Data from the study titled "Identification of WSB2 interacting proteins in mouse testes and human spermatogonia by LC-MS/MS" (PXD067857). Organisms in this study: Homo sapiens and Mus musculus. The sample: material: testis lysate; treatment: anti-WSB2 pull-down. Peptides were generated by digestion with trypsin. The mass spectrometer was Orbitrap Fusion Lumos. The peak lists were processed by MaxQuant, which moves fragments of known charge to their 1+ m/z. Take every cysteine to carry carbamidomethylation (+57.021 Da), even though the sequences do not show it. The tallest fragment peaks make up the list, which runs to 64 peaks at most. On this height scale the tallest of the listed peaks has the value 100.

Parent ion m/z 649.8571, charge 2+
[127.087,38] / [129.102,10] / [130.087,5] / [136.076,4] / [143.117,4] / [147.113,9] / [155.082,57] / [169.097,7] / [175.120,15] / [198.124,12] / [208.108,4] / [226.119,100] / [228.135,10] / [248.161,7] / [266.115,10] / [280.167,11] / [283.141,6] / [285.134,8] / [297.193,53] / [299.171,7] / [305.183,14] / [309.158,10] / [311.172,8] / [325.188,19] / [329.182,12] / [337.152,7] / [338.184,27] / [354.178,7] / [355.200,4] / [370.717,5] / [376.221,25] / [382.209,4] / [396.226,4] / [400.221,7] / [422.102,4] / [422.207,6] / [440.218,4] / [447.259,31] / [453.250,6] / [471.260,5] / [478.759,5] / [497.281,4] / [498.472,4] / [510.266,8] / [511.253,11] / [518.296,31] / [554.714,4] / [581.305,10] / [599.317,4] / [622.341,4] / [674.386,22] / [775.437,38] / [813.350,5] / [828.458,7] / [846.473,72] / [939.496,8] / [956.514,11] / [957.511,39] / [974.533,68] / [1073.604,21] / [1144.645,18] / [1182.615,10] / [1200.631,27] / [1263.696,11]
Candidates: {"GPAVQATK[Formyl]AAAGTK": "fairly high, 90%"}
Modified residues: formylation on K8
Chemical formula: C55H95N17O19
Error: +0.5 ppm
Intensity explained: 75%
Residues whose order the peaks leave open: G1-P2
Explained peaks: 147.113 y1, 248.161 y2, 305.183 y3, 376.221 y4, 447.259 y5, 518.296 y6, 674.386 y7, 775.437 y8, 846.473 y9, 974.533 y10, 1073.604 y11, 1144.645 y12, 155.082 b2, 226.119 b3, 325.188 b4, 453.250 b5, 129.102 y1-H2O, 130.087 y1-NH3, 329.182 y7-NH3++, 828.458 y9-H2O, 956.514 y10-H2O, 957.511 y10-NH3, 478.759 y10-H2O++, 208.108 b3-H2O, 382.209 b8-H2O++, 127.087 a2, 198.124 a3, 297.193 a4, 169.097 internal PA, 228.135 internal VQ, 299.171 internal AVQ, 396.226 internal PAVQ, 400.221 internal VQAT